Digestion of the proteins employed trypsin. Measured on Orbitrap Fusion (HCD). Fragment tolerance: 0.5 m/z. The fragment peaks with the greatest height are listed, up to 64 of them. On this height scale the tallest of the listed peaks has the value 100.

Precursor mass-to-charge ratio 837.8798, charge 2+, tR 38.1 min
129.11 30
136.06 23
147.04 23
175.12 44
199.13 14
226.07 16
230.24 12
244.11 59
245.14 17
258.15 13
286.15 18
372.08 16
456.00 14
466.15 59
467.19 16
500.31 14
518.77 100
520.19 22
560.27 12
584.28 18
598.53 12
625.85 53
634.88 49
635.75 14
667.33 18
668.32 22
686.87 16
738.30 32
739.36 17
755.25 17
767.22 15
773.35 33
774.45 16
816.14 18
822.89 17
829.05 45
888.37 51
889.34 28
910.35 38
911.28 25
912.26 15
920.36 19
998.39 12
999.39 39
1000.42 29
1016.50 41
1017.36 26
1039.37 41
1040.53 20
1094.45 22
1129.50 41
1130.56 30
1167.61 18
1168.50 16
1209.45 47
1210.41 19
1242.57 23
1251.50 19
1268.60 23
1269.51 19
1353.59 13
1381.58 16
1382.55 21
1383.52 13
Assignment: SSEYGDLRWDYQR, near certain
Molecular formula: C73H103N21O25 | Precursor error: +1.0 ppm | Explained intensity: 26% | Bonds covered: 4 of 12 | From protein: Serine/threonine-protein kinase PAK 5 (Pak5, Q8C015) | Location: 209-221 | Taxon: Mus musculus | Order not fixed by the main ion series: S1-D6, L7-R8, Y11-R13
Fragment ions: 518.77 y7(2+) | 466.15 y3 | 1209.45 b10 | 829.05 precursor-H2O(2+) | 175.12 y1 or b2 | 136.06 imm Y | 147.04 a2 | 1094.45 b9 | 1210.41 b10 iso1 | 286.15 b3-H2O or y2-NH3 | 767.22 y5 | 1353.59 y10-H2O